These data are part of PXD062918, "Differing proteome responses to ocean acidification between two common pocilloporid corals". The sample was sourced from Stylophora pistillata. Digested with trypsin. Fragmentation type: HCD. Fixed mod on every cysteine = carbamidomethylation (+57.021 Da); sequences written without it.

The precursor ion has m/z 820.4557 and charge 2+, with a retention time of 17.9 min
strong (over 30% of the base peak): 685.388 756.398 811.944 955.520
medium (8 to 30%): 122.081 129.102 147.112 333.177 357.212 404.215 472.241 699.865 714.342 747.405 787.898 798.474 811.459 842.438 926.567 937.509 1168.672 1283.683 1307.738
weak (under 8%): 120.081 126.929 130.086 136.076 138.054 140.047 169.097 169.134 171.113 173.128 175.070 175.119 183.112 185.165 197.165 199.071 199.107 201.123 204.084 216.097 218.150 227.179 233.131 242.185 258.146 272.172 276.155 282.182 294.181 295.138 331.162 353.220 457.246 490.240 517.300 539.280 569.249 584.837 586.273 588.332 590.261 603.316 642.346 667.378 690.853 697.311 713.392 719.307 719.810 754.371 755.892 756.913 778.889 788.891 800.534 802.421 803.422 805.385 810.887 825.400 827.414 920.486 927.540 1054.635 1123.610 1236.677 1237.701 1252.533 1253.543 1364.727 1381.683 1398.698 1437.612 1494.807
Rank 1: KIDDNQKIPALAGEK
Certainty: 99%
Modifications: none
Calculated monoisotopic mass: 1638.8941 Da
Protein's organism: Stylophora pistillata
Neutral mass: 1638.897 Da
Labelled peaks:
129.10  y_1-H2O+
130.09  y_1-NH3+
147.11  y_1+
169.10  int. PA
242.19  b_2+
258.15  y_2-H2O+
276.16  y_2+
282.18  int. IPA
333.18  y_3+
353.22  int. PALA
357.21  b_3+
404.22  y_4+
472.24  b_4+
517.30  y_5+
539.28  int. PALAGE
569.25  b_5-NH3+
584.84  y_11++
586.27  b_5+
588.33  y_6+
642.35  y_12++
667.38  y_7-H2O+
685.39  y_7+
690.85  y_13-H2O++
697.31  b_6-NH3+
699.87  y_13++
714.34  b_6+
747.41  b_14++
756.40  y_14++
798.47  y_8+
811.46  precursor-H2O++
811.94  precursor-NH3++
825.40  b_7-NH3+
842.44  b_7+
926.57  y_9+
937.51  b_8-H2O+
955.52  b_8+
1054.64  y_10+
1123.61  b_10+
1168.67  y_11+
1236.68  b_11+
1283.68  y_12+
1307.74  b_12+
1381.68  y_13-NH3+
1398.70  y_13+